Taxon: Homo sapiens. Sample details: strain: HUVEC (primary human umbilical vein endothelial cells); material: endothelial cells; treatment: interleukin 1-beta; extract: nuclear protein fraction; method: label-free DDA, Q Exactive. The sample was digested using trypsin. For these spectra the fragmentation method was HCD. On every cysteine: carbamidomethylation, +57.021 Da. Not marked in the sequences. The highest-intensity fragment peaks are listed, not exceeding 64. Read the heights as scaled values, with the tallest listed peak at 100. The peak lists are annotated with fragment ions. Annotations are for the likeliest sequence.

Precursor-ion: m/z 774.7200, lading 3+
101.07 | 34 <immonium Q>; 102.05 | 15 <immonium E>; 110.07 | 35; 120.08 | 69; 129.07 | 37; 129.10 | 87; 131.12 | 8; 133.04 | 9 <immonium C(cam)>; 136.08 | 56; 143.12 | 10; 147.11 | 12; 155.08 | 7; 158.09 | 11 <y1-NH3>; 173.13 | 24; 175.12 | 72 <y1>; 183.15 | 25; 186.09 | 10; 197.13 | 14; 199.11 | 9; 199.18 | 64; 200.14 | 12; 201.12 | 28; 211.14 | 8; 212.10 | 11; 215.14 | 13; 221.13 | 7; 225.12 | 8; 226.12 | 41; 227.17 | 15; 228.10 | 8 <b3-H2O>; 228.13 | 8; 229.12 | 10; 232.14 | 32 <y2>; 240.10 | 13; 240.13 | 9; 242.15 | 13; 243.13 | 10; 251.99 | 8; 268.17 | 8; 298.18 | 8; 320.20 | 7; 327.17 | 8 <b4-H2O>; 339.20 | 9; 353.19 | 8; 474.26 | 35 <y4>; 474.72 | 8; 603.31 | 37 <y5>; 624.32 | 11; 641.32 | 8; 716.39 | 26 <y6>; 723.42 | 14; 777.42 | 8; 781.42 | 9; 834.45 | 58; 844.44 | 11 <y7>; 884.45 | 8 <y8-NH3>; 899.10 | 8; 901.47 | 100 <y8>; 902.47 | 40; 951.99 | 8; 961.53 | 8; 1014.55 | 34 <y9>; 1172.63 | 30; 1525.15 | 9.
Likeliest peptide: GSTVNTM[+15.9949]QISCLLGQIELEGR
Chance of being right: 90%
Formula: C95H164N28O35S2
Calculated mass: 2321.1355 Da
Matched intensity: 32%
Cleavages seen: 8 of 20
Neutral mass: 2321.138 Da
Order not fixed by the main ion series: G1-L12, L18-E19